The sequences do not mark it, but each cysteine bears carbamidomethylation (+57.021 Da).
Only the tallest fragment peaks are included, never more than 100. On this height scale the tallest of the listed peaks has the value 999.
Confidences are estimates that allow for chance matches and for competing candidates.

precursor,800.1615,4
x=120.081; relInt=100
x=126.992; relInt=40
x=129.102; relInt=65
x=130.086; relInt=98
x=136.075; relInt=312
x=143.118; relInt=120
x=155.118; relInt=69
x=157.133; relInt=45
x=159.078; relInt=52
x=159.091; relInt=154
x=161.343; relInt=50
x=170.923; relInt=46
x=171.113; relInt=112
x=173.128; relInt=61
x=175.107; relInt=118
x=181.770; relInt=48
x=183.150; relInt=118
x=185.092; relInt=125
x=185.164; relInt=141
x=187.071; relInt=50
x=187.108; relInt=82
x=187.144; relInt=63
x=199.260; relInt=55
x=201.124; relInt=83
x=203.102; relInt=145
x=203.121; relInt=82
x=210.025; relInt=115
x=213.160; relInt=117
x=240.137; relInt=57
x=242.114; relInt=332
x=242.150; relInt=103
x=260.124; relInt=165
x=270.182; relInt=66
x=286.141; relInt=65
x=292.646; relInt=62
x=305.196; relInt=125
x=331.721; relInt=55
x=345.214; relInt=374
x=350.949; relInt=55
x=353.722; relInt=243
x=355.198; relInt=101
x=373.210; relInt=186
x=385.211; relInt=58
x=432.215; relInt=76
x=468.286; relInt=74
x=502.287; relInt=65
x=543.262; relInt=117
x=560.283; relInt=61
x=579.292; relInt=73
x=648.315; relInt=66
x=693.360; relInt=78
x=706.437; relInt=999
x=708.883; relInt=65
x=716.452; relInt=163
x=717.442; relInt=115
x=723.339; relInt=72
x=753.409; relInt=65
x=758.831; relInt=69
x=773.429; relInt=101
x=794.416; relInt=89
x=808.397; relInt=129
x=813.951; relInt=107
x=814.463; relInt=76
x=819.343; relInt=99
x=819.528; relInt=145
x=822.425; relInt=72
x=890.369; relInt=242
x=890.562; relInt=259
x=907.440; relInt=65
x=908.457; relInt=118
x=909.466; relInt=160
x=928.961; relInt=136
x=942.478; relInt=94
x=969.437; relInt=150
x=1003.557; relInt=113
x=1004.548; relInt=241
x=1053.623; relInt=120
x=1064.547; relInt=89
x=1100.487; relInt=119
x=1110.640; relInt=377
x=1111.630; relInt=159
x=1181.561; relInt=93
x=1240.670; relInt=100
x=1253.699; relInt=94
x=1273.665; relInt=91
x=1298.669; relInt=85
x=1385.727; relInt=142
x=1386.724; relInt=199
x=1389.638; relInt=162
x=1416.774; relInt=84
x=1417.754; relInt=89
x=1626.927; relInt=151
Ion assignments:
m/z 305.196: y5^2+
m/z 706.437: y6 +P
m/z 353.722: y6^2+
m/z 819.528: y7 +L
m/z 890.562: y8 +A
m/z 1053.623: y9 +Y
m/z 1110.640: y10 +G
m/z 1253.699: y11 +E[Methyl]
m/z 1416.774: y12 +Y
m/z 708.883: y12^2+
m/z 1626.927: y14 +PI
m/z 813.951: y14^2+
m/z 1240.670: y23^2+
m/z 909.466: y25^3+ +MD
m/z 942.478: y26^3+ +V
m/z 203.102: b2 +TT
m/z 260.124: b3 +G
m/z 373.210: b4 +I
m/z 345.214: y6-NH3^2+
m/z 185.092: b2-H2O
m/z 242.114: b3-H2O
m/z 355.198: b4-H2O
m/z 175.107: a2
m/z 143.118: int(GI-CO)
m/z 159.078: int(TG)
m/z 171.113: int(GI)
m/z 173.128: int(VT-CO)
m/z 185.164: int(IV-CO)
m/z 201.124: int(VT)
m/z 213.160: int(IV)
m/z 270.182: int(GIV)
m/z 136.075: immonium Y
Putative peptide: TTGIVMDSGDGVTHTVPIYE[Methyl]GYALPHAILR
Certainty: tentative
Not ruled out: none
Neutral mass: 3196.617 Da

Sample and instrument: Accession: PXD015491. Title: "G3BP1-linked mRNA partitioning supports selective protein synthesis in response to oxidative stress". In terms of species, the sample is from Homo sapiens. Sample details: strain: PC-3; material: cells; extract: streptavidin pull-down of APEX-biotinylated proteins; silac mix: light empty-vector APEX control and heavy APEX-G3BP1. Peptides were produced with trypsin as the protease. Setup: Orbitrap Fusion Lumos, HCD.